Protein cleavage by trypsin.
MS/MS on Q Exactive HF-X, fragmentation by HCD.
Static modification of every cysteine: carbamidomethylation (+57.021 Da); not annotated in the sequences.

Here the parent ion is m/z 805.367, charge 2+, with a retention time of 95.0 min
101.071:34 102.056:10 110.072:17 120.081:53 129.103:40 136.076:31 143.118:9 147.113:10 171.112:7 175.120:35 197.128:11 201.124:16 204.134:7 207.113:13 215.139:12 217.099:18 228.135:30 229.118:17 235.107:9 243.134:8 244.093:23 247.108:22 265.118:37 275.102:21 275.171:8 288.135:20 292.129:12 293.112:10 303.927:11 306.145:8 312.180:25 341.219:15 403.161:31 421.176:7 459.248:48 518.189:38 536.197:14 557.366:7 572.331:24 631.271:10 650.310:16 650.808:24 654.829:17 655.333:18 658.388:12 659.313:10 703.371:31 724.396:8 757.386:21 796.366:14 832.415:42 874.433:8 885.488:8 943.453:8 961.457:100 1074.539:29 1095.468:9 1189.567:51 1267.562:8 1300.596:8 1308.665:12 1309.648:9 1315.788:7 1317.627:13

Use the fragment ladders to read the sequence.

The precursor at m/z 805.367 with charge 2+ has a neutral mass of 1608.719 Da.

Reading the y ions from the C-terminus, with water plus a proton (19.018) as the start:
y1 175.120: +156.102 = R
y2 312.180: +137.060 = H
y3 459.248: +147.068 = F
y4 572.331: +113.083 = L/I
y5 703.371: +131.040 = M
y6 832.415: +129.044 = E
y7 961.457: +129.042 = E
y8 1074.539: +113.082 = L/I
y9 1189.567: +115.028 = D
y10 1317.627: +128.060 = Q
Mass difference, last y ion to MH+: 292.10 = a gap consistent with E + Y

b series, read from the N-terminus, starting from a proton (1.007):
b2 293.112: +292.105 = a gap consistent with E + Y
b3 421.176: +128.064 = Q
b4 536.197: +115.021 = D

What the steps support is [gap 292.105]QDLEEMLFHR; they leave the rest open. L stands for leucine or isoleucine, which have the same mass.

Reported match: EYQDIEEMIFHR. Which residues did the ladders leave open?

- EY: calculated 292.106, observed 292.105
The peptide's calculated mass is 1608.724 Da.

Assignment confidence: secure
Interpreted peaks:
- 175.120: y(1)
- 312.180: y(2)
- 459.248: y(3)
- 572.331: y(4)
- 703.371: y(5)
- 832.415: y(6)
- 961.457: y(7)
- 1074.539: y(8)
- 1189.567: y(9)
- 1317.627: y(10)
- 659.313: y(10)++
- 293.112: b(2)
- 421.176: b(3)
- 536.197: b(4)
- 943.453: y(7)-H2O
- 1300.596: y(10)-NH3
- 650.310: y(10)-H2O++
- 650.808: y(10)-NH3++
- 275.102: b(2)-H2O
- 403.161: b(3)-H2O
- 518.189: b(4)-H2O
- 631.271: b(5)-H2O
- 102.056: a(1)
- 265.118: a(2)
- 796.366: prec-H2O++
- 201.124: int. DI-CO
- 215.139: int. IE-CO
- 229.118: int. DI
- 243.134: int. IE
- 244.093: int. QD
- 292.129: int. YQ
- 101.071: imm(Q)
- 110.072: imm(H)
- 120.081: imm(F)
- 136.076: imm(Y)